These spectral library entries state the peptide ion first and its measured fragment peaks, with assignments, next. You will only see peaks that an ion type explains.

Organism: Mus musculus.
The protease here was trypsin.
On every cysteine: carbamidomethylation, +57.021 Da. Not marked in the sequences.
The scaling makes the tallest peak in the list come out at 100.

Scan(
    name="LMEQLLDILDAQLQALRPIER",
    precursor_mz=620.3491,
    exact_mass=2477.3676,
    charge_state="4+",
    peaks=[(101.071,5,"imm(Q)"),(159.076,3,"int. DA-CO"),(175.119,13,"y1"),(187.070,3,"int. DA"),(199.180,3,"int. LL-CO"),(200.102,3,"int. AQ"),(201.123,9,"int. LD-CO"),(217.137,9,"a2"),(227.175,2,"int. LL"),(229.118,11,"int. LD"),(240.097,5,"int. EQ-H2O"),(242.149,3,"int. QL"),(245.131,5,"b2"),(258.108,5,"int. EQ"),(315.129,4,"int. DAQ"),(342.201,6,"int. LLD"),(353.181,6,"int. EQL-H2O"),(371.192,2,"int. EQL"),(374.174,3,"b3"),(389.148,6,"int. MEQ"),(427.762,4,"y7++"),(470.261,4,"int. QLLD"),(491.793,10,"y8++"),(502.232,10,"b4"),(514.299,7,"y4"),(548.335,17,"y9++"),(603.854,6,"y10-NH3++"),(612.364,20,"y10++"),(615.316,13,"b5"),(647.882,50,"y11++"),(653.370,2,"y5-NH3"),(696.394,4,"y12-H2O++"),(696.886,7,"y12-NH3++"),(705.395,100,"y12++"),(728.406,6,"b6"),(752.934,3,"y13-H2O++"),(761.937,43,"y13++"),(766.452,3,"y6-NH3"),(818.480,8,"y14++"),(837.488,3,"y7-NH3"),(843.426,18,"b7"),(875.993,17,"y15++"),(932.536,2,"y16++"),(933.037,3,"y16++ M+1"),(956.506,5,"b8"),(965.545,3,"y8-NH3"),(1078.633,2,"y9-NH3")]
)
Estimated confidence: 0.99

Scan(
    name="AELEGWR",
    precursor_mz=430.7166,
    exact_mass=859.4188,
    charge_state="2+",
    peaks=[(102.055,29,"imm(E)"),(112.087,2,"imm(R-NH3)"),(158.092,5,"y1-NH3"),(159.091,5,"imm(W)"),(173.092,75,"a2"),(175.119,35,"y1"),(201.087,56,"b2"),(215.139,25,"int. EL-CO"),(216.112,3,"int. GW-CO"),(225.123,5,"int. EL-H2O"),(243.133,10,"int. EL"),(244.108,5,"int. GW"),(314.170,4,"b3"),(330.674,2,"y5++"),(344.170,3,"y2-NH3"),(361.196,4,"y2"),(401.193,5,"y3-NH3"),(418.219,59,"y3"),(529.252,9,"y4-H2O"),(547.261,56,"y4"),(643.320,3,"y5-NH3"),(660.346,100,"y5"),(771.378,8,"y6-H2O"),(789.392,8,"y6")]
)
Estimated confidence: 0.99

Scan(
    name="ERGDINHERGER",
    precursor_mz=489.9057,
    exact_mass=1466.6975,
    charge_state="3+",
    peaks=[(110.072,19,"imm(H)"),(112.087,7,"imm(R-NH3)"),(158.092,3,"y1-NH3"),(175.119,30,"y1"),(259.145,12,"y4++"),(269.123,8,"b2-NH3"),(286.150,5,"b2"),(323.668,3,"y5++"),(343.173,3,"b3"),(361.182,9,"y3"),(383.681,8,"y6-NH3++"),(392.196,7,"y6++"),(411.694,6,"b7++"),(440.704,5,"y7-NH3++"),(446.892,67,"y11+++"),(449.216,6,"y7++"),(458.199,30,"b4"),(483.903,67,"p-H2O+++"),(484.231,100,"p-NH3+++"),(497.246,8,"y8-NH3++"),(500.258,5,"y4-NH3"),(505.760,46,"y8++"),(545.752,3,"b9-NH3++"),(563.274,4,"y9++"),(571.283,6,"b5"),(574.263,3,"b10-NH3++"),(582.780,5,"b10++"),(583.273,7,"y10-NH3++"),(591.783,43,"y10++"),(629.297,10,"y5-NH3"),(638.787,5,"b11-NH3++"),(647.300,23,"b11++"),(661.316,5,"y11-NH3++"),(685.326,14,"b6"),(766.353,5,"y6-NH3"),(822.383,4,"b7"),(951.432,3,"b8")]
)
Estimated confidence: 0.99

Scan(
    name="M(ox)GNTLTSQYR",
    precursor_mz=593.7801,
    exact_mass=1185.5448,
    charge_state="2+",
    peaks=[(101.071,5,"imm(Q)"),(136.076,15,"imm(Y)"),(141.066,11,"b2-CH4SO"),(158.092,9,"y1-NH3"),(175.119,39,"y1"),(177.069,13,"a2"),(205.064,34,"b2"),(216.098,8,"int. NT"),(255.108,11,"b3-CH4SO"),(319.106,17,"b3"),(321.154,10,"y2-NH3"),(338.183,12,"y2"),(402.144,10,"b4-H2O"),(420.152,10,"b4"),(466.241,8,"y3"),(553.271,53,"y4"),(561.779,9,"p-CH4SO++"),(585.262,5,"p-NH3++"),(654.320,100,"y5"),(767.403,51,"y6"),(850.443,9,"y7-H2O"),(868.452,53,"y7"),(965.466,10,"y8-NH3"),(982.493,21,"y8"),(1039.512,20,"y9")]
)
Estimated confidence: 0.99